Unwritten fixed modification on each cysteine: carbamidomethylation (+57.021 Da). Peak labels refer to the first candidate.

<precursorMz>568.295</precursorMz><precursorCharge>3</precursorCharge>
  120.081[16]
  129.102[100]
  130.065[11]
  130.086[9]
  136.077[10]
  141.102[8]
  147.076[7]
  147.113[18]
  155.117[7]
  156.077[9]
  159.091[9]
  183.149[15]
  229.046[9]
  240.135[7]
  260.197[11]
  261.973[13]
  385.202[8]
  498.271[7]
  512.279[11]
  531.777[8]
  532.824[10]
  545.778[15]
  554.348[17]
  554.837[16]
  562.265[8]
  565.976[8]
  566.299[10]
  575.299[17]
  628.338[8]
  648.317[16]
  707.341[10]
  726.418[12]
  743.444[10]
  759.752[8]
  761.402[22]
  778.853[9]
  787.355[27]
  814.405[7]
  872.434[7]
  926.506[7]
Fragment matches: 129.10: y1-H2O, 130.09: y1-NH3, 147.11: y1, 159.09: imm(W), 240.14: b2-H2O, 260.20: y2, 628.34: b5, 648.32: y6, 761.40: y7, 814.41: b6, 872.43: y8-NH3
Putative IDs:
  KEKNQWQLSADDLK - 90%
Mods: none | Elemental formula: C74H119N21O25 | Calculated mass: 1701.8686 Da | From protein: 2',3'-cyclic-nucleotide 3'-phosphodiesterase (CNP, P09543) | Location: 162-175 | Organism: Homo sapiens | Measured neutral mass: 1701.863 Da | Residues the ladder does not order: K1-Q5, S9-D12

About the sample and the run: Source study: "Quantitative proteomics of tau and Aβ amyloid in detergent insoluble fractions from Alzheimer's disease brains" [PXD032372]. Sample source (organism): Homo sapiens. Sample details: material: frontal cortex; clinical group: Alzheimer's disease. Protease used: Lys-N. Instrument = Orbitrap Eclipse; fragmentation = HCD.